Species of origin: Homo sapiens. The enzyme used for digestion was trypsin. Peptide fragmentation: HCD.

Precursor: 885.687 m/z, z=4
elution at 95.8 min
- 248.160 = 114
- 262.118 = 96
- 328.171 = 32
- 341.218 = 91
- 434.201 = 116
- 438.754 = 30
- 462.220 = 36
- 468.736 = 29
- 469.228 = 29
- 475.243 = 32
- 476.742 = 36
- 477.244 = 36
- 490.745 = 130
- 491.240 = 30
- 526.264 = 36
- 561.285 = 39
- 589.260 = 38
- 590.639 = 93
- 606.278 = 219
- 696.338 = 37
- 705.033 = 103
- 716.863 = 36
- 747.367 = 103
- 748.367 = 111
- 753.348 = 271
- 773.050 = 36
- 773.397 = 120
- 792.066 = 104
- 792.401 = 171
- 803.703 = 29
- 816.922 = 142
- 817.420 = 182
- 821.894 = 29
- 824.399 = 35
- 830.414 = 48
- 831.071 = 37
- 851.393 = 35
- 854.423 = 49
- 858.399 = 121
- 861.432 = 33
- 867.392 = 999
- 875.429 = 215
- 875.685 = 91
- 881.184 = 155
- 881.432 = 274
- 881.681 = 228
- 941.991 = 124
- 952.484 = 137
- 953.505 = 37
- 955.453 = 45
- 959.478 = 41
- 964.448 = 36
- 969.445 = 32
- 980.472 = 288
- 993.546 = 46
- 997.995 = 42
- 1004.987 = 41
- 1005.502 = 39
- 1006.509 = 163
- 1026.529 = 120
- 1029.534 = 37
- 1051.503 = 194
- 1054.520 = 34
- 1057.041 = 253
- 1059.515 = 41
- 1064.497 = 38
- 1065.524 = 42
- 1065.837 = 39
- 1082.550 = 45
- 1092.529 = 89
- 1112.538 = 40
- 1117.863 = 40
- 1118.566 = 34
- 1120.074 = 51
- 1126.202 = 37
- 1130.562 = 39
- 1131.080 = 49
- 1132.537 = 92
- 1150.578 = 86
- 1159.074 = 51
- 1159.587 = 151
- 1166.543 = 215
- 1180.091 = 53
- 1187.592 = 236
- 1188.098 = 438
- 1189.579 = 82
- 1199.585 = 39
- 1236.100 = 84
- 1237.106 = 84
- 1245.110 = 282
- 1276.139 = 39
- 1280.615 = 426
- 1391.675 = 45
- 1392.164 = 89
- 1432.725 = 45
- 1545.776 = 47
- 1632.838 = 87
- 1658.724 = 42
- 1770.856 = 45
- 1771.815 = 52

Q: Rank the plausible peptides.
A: {"(carb)-QRFMFNIADGGFTELHSLWQNEERAATVTK": 0.99}

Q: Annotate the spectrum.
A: 248.160 -> y(2), 262.118 -> internal FN, 328.171 -> b(2), 434.201 -> b(6)++, 475.243 -> b(3), 490.745 -> b(7)++, 526.264 -> b(8)++, 589.260 -> b(4)-NH3, 590.639 -> y(15)+++, 606.278 -> b(4), 705.033 -> y(18)+++, 716.863 -> y(12)++, 753.348 -> b(5), 773.050 -> y(20)+++, 773.397 -> y(13)++, 792.066 -> y(21)+++, 792.401 -> y(21)+++ 13C, 816.922 -> y(14)++, 817.420 -> y(14)++ 13C, 830.414 -> y(22)+++, 867.392 -> b(6), 881.184 -> precursor-H2O++++, 881.432 -> precursor-NH3++++, 881.681 -> precursor-NH3++++ 13C, 941.991 -> y(16)++, 952.484 -> a(7), 980.472 -> b(7), 997.995 -> y(17)-NH3++, 1006.509 -> y(17)++, 1051.503 -> b(8), 1054.520 -> b(18)++, 1057.041 -> y(18)++, 1118.566 -> y(10), 1130.562 -> y(19)++, 1150.578 -> y(20)-NH3++, 1159.074 -> y(20)++, 1166.543 -> b(9), 1187.592 -> y(21)++, 1188.098 -> y(21)++ 13C, 1236.100 -> y(22)-H2O++, 1245.110 -> y(22)++, 1280.615 -> y(23)++, 1432.725 -> y(12), 1545.776 -> y(13), 1632.838 -> y(14), 1770.856 -> b(15)

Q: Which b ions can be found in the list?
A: b2, b3, b4, b5, b6, b7, b8, b9, b15 and b18.